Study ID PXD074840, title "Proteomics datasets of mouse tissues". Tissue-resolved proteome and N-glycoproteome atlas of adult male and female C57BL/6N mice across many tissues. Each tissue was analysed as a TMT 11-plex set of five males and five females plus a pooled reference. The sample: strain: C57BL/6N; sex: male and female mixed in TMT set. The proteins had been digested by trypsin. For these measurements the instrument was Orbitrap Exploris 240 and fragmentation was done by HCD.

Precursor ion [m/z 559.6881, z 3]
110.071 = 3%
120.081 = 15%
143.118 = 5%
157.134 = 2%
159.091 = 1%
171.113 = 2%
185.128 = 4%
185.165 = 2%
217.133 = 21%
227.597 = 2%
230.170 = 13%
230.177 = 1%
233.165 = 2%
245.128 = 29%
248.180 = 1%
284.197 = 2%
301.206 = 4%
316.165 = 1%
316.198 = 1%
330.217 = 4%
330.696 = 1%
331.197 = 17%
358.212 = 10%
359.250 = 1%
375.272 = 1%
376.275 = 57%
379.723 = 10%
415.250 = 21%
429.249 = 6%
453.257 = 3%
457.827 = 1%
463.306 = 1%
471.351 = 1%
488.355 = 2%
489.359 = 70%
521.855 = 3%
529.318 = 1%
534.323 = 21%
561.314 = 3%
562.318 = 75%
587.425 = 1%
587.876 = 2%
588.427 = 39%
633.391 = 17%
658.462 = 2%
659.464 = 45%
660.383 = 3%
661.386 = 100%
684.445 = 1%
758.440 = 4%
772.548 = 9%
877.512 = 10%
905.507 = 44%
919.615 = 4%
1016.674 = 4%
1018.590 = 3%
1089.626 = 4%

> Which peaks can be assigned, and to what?
376.275 → y1
489.359 → y2
588.427 → y3
659.464 → y4
772.548 → y5
919.615 → y6
1016.674 → y7
301.206 → b1
415.250 → b2
562.318 → b3
661.386 → b4
758.440 → b5
905.507 → b6
1018.590 → b7
1089.626 → b8
359.250 → y1-NH3
471.351 → y2-H2O
534.323 → a3
633.391 → a4
877.512 → a6
143.118 → int. AV-CO
157.134 → int. IA-CO
171.113 → int. AV
185.128 → int. IA
217.133 → int. PF-CO
245.128 → int. PF
284.197 → int. IAV
358.212 → int. PFI
429.249 → int. PFIA
120.081 → imm F
230.170 → whole tag

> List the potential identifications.
(+229.16)-ANFVPFIAVLK(+229.16) (99%)

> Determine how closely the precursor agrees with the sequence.
Error -0.4 ppm vs. calculated m/z 559.6883.

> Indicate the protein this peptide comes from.
AFG1-like ATPase (Afg1l, Q3V384), residues 259 to 269.